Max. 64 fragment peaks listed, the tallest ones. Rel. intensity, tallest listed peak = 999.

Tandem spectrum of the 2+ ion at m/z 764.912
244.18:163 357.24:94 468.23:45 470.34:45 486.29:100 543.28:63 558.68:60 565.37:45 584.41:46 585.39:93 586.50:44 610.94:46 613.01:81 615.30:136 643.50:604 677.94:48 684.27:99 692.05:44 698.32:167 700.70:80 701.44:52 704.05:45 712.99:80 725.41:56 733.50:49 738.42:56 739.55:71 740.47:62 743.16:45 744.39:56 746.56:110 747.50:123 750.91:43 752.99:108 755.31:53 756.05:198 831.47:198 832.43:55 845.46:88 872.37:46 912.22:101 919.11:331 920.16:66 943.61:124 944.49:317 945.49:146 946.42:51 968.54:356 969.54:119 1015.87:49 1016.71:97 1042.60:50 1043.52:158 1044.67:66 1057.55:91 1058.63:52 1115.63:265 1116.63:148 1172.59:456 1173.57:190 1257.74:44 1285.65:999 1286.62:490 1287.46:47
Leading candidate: AGDGLFHFVVEIPK
ID confidence: confident
Modified residues: none; Chemical formula: C73H109N17O19; Calculated monoisotopic mass: 1527.8086 Da; Share of listed intensity explained: 62%; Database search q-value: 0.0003
Identified fragments: y11 or b12 1285.65, y11^2 or b12^2 643.50, b11 1172.59, y8 968.54, b9 944.49, y9 1115.63, parent-H2O^2 756.05, y7 831.47, b11 13C 1173.57, b7 698.32, y2 or b3 244.18, b10 1043.52, y9 13C 1116.63, b9 13C 945.49, y10^2 615.30, y8 13C 969.54, y4 486.29, y3 357.24, y5 585.39, b8 845.46, b10 13C 1044.67, b6-H2O 543.28, y7 13C 832.43, y4-H2O 468.23, y5 13C 586.50, a12 1257.74

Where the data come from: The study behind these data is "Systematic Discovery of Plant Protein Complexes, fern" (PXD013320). Sample organism: Ceratopteris richardii. Conditions of this sample: run type: fraction series; material: frond extract; extract: native extract, size exclusion chromatography. The peptides result from digestion with trypsin. Instrument for these spectra: Orbitrap Fusion. Fragments were measured at unit resolution, so match them within 0.5 m/z.